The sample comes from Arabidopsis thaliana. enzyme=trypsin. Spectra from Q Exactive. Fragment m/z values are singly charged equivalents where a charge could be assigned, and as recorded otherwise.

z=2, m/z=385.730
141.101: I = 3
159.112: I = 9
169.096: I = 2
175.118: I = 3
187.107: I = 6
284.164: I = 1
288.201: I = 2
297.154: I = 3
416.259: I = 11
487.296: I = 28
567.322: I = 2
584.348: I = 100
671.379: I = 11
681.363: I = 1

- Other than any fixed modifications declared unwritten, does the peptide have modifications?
  No.

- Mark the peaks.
  a2 = 159.112, b2-H2O = 169.096, y1 = 175.118, b2 = 187.107, y2 = 288.201, int PAQ = 297.154, y3 = 416.259, y4 = 487.296, y5-NH3 = 567.322, y5 = 584.348, y6 = 671.379

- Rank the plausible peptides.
  VSPAQIR
Probability: 0.99

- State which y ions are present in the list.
  y1, y2, y3, y4, y5 and y6.

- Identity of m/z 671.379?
  The peak at m/z 671.379 belongs to y6, i.e. the last 6 residues (SPAQIR), charge 1+.

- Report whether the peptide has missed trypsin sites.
  The peptide contains none.

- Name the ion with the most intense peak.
  It is y5 at m/z 584.348: the last 5 residues (PAQIR), charge 1+.